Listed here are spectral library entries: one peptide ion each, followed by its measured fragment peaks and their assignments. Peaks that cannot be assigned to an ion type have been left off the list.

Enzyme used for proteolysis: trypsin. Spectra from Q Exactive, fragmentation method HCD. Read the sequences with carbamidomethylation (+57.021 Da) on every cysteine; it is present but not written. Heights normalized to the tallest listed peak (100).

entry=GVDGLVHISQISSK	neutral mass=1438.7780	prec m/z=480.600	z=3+
No.,Peak m/z,Intensity,Annotation
1,101.071,3,immonium Q
2,110.071,12,immonium H
3,129.102,100,a2+
4,130.086,4,y1-NH3+
5,143.118,3,int GL-CO
6,147.113,8,y1+
7,157.097,15,b2+
8,171.112,2,int GL
9,173.055,2,int DG
10,173.128,14,int IS-CO
11,201.123,10,int IS
12,209.140,1,int VH-CO
13,216.098,2,int SQ
14,216.134,2,y2-H2O+
15,223.155,3,int HI-CO
16,234.144,6,y2+
17,237.134,4,int VH
18,251.150,3,int HI
19,286.139,13,int DGL
20,321.176,9,y3+
21,329.181,2,int ISQ
22,350.217,2,int LVH
23,407.240,1,int GLVH
24,434.260,2,y4+
25,450.250,16,y8++
26,499.784,4,y9++
27,584.837,4,y11++
28,642.350,9,y12++
29,649.350,10,y6+
30,762.433,8,y7+
31,899.493,11,y8+
32,998.560,2,y9+
ID confidence: 99%

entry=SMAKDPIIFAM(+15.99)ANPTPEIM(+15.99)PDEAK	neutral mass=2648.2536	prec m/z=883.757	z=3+
No.,Peak m/z,Intensity,Annotation
1,183.149,14,int PI-CO
2,191.084,24,a2+
3,199.107,25,int PT
4,200.139,20,y2-H2O+
5,211.144,14,int PI
6,212.102,10,int NP
7,213.087,9,int DP
8,218.149,17,y2+
9,219.079,57,b2+
10,227.102,19,int PE
11,261.159,7,int IF
12,290.116,17,b3+
13,315.165,9,int AKD
14,324.227,11,int PII
15,326.170,13,int DPI
16,329.181,9,y3-H2O+
17,333.122,20,int M(+15.99)AN
18,340.186,13,int PEI
19,342.129,10,int PDE
20,347.192,11,y3+
21,366.147,22,int FAM(+15.99)
22,404.159,10,int AM(+15.99)AN
23,413.166,11,int PDEA
24,428.733,11,b8++
25,437.185,11,int FAM(+15.99)A
26,439.254,11,int DPII
27,487.221,22,int PEIM(+15.99)
28,491.248,7,y9-CH4SO++
29,502.267,32,b9++
30,515.226,7,b5-H2O+
31,523.247,45,y9++
32,533.238,48,b5+
33,537.786,26,b10++
34,541.261,8,y5-H2O+
35,559.271,88,y5+
36,642.308,20,y6-CH4SO+
37,685.320,9,int PTPEIM(+15.99)
38,706.305,24,y6+
39,743.373,44,b7+
40,755.392,10,y7-CH4SO+
41,819.390,16,y7+
42,856.457,80,b8+
43,981.487,64,y9-CH4SO+
44,1003.526,30,b9+
45,1045.484,100,y9+
46,1074.564,25,b10+
47,1082.536,7,y10-CH4SO+
48,1146.531,11,y10+
49,1179.588,47,y11-CH4SO+
50,1225.578,13,y11-H2O+
51,1243.585,71,y11+
52,1293.635,11,y12-CH4SO+
53,1357.625,9,y12+
54,1406.679,14,b13+
ID confidence: 99%

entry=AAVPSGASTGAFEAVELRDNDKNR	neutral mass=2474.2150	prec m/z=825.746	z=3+
No.,Peak m/z,Intensity,Annotation
1,175.119,12,y1+
2,185.092,17,int PS
3,197.128,16,int VP
4,216.097,3,int SGA
5,224.102,11,int PSG-H2O
6,242.113,19,int PSG
7,242.149,12,b3+
8,313.150,23,int PSGA
9,400.182,6,int PSGAS
10,417.256,48,y3+
11,515.772,7,y8++
12,629.294,4,y5-NH3+
13,646.325,18,y5+
14,665.346,10,y11++
15,729.866,5,y12++
16,730.367,6,y12++ M+1
17,745.363,43,y21+++
18,745.697,72,y21+++ M+1
19,761.351,4,y6+
20,803.401,11,y13++
21,803.902,12,y13++ M+1
22,838.919,7,y14++
23,839.422,8,y14++ M+1
24,858.923,3,y15-NH3++
25,867.430,34,y15++
26,909.442,3,y16-NH3++
27,917.954,25,y16++
28,952.961,6,y17-NH3++
29,961.470,47,y17++
30,988.478,3,y18-NH3++
31,996.988,13,y18++
32,1016.491,3,y19-H2O++
33,1016.990,7,y19-NH3++
34,1025.500,46,y19++
35,1030.538,3,y8+
36,1060.009,8,y20-H2O++
37,1060.509,14,y20-NH3++
38,1069.015,64,y20++
39,1108.536,9,y21-H2O++
40,1109.034,19,y21-NH3++
41,1117.542,100,y21++
42,1588.758,5,y13-NH3+
ID confidence: 99%